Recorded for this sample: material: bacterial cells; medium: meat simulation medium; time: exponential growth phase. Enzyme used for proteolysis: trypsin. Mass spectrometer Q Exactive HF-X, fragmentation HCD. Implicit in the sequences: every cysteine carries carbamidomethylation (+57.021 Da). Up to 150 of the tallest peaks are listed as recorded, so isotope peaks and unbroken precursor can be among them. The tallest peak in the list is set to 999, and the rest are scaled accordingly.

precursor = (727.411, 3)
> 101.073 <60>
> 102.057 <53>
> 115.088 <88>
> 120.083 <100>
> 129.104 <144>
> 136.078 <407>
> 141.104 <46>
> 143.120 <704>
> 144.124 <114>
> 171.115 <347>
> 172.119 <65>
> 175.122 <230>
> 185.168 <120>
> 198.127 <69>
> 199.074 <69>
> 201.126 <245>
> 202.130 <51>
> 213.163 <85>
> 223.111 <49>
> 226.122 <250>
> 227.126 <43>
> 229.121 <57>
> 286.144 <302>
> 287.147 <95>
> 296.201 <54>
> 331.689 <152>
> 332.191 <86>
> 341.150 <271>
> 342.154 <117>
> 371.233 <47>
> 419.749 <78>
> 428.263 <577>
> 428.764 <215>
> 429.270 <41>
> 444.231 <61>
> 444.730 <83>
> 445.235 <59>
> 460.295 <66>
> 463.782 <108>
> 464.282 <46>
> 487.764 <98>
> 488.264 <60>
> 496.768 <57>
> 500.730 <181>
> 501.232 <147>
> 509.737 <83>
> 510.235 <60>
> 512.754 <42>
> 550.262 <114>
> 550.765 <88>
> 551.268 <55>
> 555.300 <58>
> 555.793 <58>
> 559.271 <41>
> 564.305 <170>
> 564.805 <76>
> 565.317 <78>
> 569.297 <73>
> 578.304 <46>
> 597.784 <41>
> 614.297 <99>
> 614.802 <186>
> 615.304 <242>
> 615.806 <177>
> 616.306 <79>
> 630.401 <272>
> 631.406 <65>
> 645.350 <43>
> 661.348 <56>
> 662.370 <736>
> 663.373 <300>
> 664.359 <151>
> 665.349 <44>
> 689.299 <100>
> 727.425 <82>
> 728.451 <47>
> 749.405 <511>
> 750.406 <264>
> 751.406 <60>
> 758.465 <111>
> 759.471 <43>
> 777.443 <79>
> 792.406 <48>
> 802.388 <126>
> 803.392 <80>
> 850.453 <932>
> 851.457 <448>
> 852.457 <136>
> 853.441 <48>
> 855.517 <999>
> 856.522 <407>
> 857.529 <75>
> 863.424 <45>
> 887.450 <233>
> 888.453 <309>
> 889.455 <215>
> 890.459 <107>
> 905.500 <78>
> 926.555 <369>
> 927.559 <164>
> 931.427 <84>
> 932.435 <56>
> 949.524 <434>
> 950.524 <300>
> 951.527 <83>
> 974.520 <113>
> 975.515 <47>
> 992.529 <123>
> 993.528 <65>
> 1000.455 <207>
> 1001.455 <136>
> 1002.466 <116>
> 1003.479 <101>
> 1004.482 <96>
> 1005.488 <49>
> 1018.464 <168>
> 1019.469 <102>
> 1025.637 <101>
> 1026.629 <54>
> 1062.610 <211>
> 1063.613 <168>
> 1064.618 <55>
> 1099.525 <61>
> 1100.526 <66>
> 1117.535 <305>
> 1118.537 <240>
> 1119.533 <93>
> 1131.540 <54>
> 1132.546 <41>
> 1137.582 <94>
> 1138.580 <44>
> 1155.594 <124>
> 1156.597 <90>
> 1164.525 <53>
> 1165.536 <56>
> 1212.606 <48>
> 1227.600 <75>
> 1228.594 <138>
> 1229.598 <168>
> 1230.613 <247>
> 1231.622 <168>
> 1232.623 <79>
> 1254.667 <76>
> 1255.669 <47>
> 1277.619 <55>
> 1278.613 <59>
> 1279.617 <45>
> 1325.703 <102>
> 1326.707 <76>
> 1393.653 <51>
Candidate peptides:
1) IGDIGHAIQSYVAPQGLSVVR, probability 99%
Formula: C97H158N28O29 | Monoisotopic mass: 2179.1750 Da | Bonds covered: 12 of 20 | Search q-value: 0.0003
Peaks accounted for: Imm-Q 101.073 | Imm-Y 136.078 | a2 143.120 | a2+i 144.124 | b2 171.115 | b2+i 172.119 | y1 175.122 | b3 286.144 | b3+i 287.147 | y8-NH3^2 419.749 | y8^2 428.263 | y8^2+i 428.764 | y4 460.295 | y9^2 463.782 | y9^2+i 464.282 | b10-H2O^2 487.764 | b10-H2O^2+i 488.264 | b10^2 496.768 | b11-H2O^2 569.297 | b11^2 578.304 | y6 630.401 | y6+i 631.406 | y7 758.465 | y7+i 759.471 | b8 777.443 | y8 855.517 | y8+i 856.522 | y8+2i 857.529 | b9 905.500 | y9 926.555 | y9+i 927.559 | b10-H2O 974.520 | b10-H2O+i 975.515 | b10 992.529 | b10+i 993.528 | b11-H2O 1137.582 | b11-H2O+i 1138.580 | b11 1155.594 | b11+i 1156.597 | b12 1254.667 | b12+i 1255.669 | b13 1325.703 | b13+i 1326.707
Likely co-fragmented peptide: KMDEQGIESVLVTSPYNLR, 3+, precursor 727.05. Ions: y4 565.317 | y5 662.370 | b6 689.299 | y6 749.405 | b7 802.388 | y7 850.453 | b8 931.427 | y8 949.524 | b9 1018.464 | y9 1062.610 | b10 1117.535